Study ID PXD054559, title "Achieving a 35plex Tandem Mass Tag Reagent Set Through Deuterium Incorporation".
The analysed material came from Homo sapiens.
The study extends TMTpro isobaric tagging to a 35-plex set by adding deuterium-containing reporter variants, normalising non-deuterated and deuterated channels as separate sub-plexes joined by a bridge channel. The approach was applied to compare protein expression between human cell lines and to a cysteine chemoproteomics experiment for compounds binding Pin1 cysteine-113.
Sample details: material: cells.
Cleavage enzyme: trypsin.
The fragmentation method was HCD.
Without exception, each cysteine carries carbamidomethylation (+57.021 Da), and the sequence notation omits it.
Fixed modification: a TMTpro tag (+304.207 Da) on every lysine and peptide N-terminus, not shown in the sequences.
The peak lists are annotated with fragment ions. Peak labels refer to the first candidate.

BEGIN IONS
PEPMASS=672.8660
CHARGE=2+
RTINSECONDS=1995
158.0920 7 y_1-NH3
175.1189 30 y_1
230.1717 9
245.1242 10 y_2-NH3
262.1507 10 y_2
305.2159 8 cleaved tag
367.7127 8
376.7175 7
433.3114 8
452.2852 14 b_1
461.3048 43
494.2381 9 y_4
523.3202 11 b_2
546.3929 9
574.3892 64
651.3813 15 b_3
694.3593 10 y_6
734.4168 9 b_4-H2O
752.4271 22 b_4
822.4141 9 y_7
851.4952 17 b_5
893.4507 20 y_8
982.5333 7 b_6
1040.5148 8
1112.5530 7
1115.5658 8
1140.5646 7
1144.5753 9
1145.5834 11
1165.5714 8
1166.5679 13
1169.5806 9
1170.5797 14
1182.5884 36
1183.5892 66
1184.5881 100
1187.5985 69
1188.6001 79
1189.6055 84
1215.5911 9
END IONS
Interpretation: FAQTVMTSR
Confidence: 0.99
PTMs: only the fixed ones; Error: -1.3 ppm; Intensity explained: 23%; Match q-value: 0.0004; Source protein: Interleukin-1 receptor-associated kinase 4 (IRAK4, Q9NWZ3); Residues: 339-347; Observed mass: 1343.717 Da; Order taken from the database: none